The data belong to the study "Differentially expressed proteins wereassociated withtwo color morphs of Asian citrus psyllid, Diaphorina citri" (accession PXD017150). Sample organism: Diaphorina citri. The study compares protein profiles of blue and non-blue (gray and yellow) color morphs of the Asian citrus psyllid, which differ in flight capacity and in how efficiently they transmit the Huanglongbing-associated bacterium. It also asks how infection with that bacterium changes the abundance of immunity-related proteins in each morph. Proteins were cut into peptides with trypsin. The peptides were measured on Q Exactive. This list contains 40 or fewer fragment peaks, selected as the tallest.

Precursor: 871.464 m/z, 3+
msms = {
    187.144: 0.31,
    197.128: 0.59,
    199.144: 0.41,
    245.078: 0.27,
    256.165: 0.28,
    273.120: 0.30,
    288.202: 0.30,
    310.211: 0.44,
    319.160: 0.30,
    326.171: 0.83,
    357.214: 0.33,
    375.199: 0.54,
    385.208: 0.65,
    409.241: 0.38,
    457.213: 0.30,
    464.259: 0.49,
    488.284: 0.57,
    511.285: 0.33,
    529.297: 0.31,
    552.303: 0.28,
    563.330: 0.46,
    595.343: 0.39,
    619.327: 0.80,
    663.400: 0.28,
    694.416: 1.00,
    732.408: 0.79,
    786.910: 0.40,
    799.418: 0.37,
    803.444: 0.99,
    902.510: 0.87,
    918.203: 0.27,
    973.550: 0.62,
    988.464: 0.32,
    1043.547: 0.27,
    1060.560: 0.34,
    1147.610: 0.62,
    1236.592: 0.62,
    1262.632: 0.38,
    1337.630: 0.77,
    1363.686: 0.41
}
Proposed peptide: VVGEPVIPVEMVTDSSAVALMLAER - confident
Modifications: none
Formula: C114H194N28O37S2
Theoretical neutral mass: 2611.3601 Da
Bonds covered: 14 of 24
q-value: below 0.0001
Protein match: Uncharacterized protein LOC103523903 (LOC103523903, A0A1S3DU64)
Protein positions: 489-513
Observed mass: 2611.370 Da
Explained peaks: b7 694.416, y7 803.444, y8 902.510, internal-EPV 326.171, y5 619.327, y6 732.408, b4 385.208, y9 973.550, y11 1147.610, internal-PV 197.128, y4 488.284, y3 375.199, internal-PVI 310.211, b2 199.144, y13 1363.686, y12 1262.632, a4 357.214, internal-PVEM 457.213, b3 256.165, y10-NH3 1043.547